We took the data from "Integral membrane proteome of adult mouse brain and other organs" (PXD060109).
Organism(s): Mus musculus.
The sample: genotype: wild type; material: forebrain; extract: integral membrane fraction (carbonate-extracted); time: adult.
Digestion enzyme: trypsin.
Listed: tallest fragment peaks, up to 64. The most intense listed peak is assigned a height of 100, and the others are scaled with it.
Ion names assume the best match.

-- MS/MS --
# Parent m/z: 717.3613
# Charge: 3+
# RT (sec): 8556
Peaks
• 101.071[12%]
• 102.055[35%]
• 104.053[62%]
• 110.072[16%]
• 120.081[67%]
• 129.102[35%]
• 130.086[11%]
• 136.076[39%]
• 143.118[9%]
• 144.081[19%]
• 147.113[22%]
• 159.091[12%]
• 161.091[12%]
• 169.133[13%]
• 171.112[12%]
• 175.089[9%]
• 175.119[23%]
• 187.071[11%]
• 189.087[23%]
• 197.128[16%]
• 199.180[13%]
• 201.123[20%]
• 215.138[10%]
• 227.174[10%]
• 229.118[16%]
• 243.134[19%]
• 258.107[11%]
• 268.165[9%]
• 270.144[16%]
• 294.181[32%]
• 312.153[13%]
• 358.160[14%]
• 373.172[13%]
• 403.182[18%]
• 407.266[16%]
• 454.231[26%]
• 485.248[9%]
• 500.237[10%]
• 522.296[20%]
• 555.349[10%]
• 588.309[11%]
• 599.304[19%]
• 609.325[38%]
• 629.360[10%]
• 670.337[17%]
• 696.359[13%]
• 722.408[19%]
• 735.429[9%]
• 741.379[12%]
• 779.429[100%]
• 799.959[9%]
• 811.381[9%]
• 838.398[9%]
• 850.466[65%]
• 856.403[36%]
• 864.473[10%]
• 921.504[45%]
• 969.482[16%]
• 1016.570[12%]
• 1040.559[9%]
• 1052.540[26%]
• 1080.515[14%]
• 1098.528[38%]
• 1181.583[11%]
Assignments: 102.055 [imm. E], 104.053 [imm. M], 120.081 [imm. F], 129.102 [y(1)-H2O], 130.086 [y(1)-NH3], 143.118 [int. VA-CO], 147.113 [y(1)], 161.091 [a(2)], 169.133 [int. PV-CO], 171.112 [int. VA], 187.071 [int. AD], 189.087 [b(2)], 197.128 [int. PV], 201.123 [int. LS], 215.138 [int. LE-CO], 229.118 [int. DL], 243.134 [int. LE], 258.107 [int. AAD], 268.165 [int. PVA], 270.144 [b(3)-H2O], 294.181 [y(2)], 312.153 [int. VDP], 358.160 [int. DLE], 373.172 [int. GLSD], 403.182 [b(4)], 407.266 [y(3)], 454.231 [int. PVAAD], 500.237 [b(5)], 522.296 [y(4)], 599.304 [b(6)], 609.325 [y(5)], 670.337 [b(7)], 722.408 [y(6)], 741.379 [b(8)], 779.429 [y(7)], 838.398 [b(9)-H2O], 850.466 [y(8)], 856.403 [b(9)], 921.504 [y(9)], 969.482 [b(10)], 1052.540 [y(10)], 1080.515 [b(11)-H2O], 1098.528 [b(11)], 1181.583 [y(11)]
ID: TSVDPVAADLEMAAGLSDIFK (prob. 0.99)
Mods: none | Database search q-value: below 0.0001 | Order not shown by the fragments: T1-S2, V3-D4